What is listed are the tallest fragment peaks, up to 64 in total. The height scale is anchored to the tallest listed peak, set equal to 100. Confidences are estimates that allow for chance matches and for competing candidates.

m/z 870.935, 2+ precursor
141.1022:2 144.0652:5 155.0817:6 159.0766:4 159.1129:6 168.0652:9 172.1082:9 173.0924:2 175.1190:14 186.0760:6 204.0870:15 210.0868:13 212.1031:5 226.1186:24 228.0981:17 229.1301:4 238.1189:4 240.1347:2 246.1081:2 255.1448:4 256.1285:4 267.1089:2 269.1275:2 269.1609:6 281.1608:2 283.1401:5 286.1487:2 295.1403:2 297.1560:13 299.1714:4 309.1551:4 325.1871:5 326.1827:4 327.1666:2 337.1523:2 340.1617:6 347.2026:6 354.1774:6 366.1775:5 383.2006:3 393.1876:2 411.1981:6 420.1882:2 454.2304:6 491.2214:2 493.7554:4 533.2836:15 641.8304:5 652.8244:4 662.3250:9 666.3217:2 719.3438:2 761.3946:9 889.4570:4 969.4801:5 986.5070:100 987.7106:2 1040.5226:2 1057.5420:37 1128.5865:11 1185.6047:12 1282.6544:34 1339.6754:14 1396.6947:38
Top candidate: ASSVGGPGAAPQVEWTAR
Confidence: high
Modifications: none | Intensity explained: 73% | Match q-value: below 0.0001 | Measured neutral mass: 1739.855 Da
Marked peaks:
175.12: y1 +R
347.20: y3 +TA
533.28: y4 +W
662.33: y5 +E
761.39: y6 +V
889.46: y7 +Q
986.51: y8 +P
1057.54: y9 +A
1128.59: y10 +A
1185.60: y11 +G
1282.65: y12 +P
641.83: y12^2
1339.68: y13 +G
1396.69: y14 +G
159.08: b2 +AS
246.11: b3 +S
229.13: y2-17
969.48: y8-17
1040.52: y9-17
228.10: b3-18
327.17: b4-18
666.32: b9-18
155.08: int GP
173.09: int TA
212.10: int GGP
226.12: int PQ
240.13: int AAP
283.14: int GPGA
297.16: int APQ
325.19: int PQV
454.23: int PQVE

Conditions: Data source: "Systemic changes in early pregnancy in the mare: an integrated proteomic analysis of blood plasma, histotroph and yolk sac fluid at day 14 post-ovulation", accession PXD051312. Derived from Equus caballus. The proteins had been digested by trypsin. Fragmented by HCD.